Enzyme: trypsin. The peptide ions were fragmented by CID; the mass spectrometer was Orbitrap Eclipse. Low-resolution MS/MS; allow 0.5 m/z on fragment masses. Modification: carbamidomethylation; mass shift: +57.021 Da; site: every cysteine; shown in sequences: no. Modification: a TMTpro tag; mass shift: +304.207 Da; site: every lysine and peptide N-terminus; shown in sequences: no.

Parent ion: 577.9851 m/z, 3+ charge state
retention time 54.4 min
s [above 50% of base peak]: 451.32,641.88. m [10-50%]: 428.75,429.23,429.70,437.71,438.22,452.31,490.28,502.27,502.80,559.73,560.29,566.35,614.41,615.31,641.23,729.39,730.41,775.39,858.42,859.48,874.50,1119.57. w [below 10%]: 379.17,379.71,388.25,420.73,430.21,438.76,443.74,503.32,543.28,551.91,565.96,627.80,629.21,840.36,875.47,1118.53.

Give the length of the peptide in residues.
Number of residues: 10.

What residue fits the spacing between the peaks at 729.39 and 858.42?
Here the gap is 129.03, a match for glutamate (E) with its residue mass of 129.04.

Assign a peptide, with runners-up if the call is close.
NAPSTVEDYK
ID confidence: 0.99

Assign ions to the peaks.
451.32 = y(1), 614.41 = y(2), 729.39 = y(3), 858.42 = y(4), 490.28 = b(2), 775.39 = b(5), 388.25 = b(5)^2, 874.50 = b(6), 437.71 = b(6)^2, 502.27 = b(7)^2, 1118.53 = b(8), 559.73 = b(8)^2, 641.23 = b(9)^2, 840.36 = y(4)-18, 379.17 = b(5)-18^2, 428.75 = b(6)-18^2, 452.31 = y(1) 13C, 615.31 = y(2) 13C, 875.47 = b(6) 13C

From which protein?
Putative membrane protein (KY5_2045, A0A291Q6F1), residues 254 to 263.

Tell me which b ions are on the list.
b2, b5, b6, b7, b8 and b9.